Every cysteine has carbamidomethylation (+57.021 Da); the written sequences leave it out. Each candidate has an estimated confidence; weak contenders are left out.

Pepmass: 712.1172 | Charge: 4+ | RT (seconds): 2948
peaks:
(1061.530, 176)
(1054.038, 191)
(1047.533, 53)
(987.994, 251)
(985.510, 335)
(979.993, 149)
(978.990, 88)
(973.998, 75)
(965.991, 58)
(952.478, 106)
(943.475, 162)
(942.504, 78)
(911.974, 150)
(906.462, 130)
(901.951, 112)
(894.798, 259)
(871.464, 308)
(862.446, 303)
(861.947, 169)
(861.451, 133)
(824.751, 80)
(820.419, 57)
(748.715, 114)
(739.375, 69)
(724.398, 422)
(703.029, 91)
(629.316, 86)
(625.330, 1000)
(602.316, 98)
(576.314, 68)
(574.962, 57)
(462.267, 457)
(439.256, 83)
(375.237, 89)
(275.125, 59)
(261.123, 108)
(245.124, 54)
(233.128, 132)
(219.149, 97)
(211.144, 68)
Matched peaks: 625.33 y5, 462.27 y4, 724.40 y6, 985.51 y18^2, 871.46 y7, 862.45 y23^3, 894.80 y24^3, 987.99 b18^2, 1054.04 y19^2, 1061.53 b19^2, 861.95 y16^2 isotope, 943.48 b17-H2O^2, 911.97 y17^2, 861.45 y16^2, 233.13 a2, 748.72 y20^3, 901.95 b16^2, 261.12 b2, 952.48 b17^2, 602.32 b5, 703.03 y19^3, 375.24 y3, 978.99 b18-H2O^2, 439.26 internal PLLD, 824.75 y22^3, 942.50 y8, 739.38 b6, 576.31 internal PLLDH, 211.14 internal PL, 275.13 internal HH, 245.12 y2-NH3
Possible identities:
1. YPLLDHHFTPRPGAAETAFVYSISR [0.99]
Calculated mass: 2844.4347 Da
Explained intensity: 88%
Cleavages seen: 15 of 24
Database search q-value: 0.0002
Protein: Soluble lytic murein transglycosylase SdpA (sdpA, A0A0H3C7P1)
Protein positions: 513-537
Protein's organism: Caulobacter vibrioides
Observed mass: 2844.440 Da

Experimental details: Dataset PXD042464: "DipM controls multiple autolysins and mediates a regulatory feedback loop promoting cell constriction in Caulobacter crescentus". Organism: Caulobacter vibrioides. The sample: strain: NA1000 derivative; material: cells; extract: anti-FLAG co-immunoprecipitation after formaldehyde crosslinking. The peptides come from proteins digested with trypsin. MS2 spectra: HCD, acquired on Q Exactive Plus.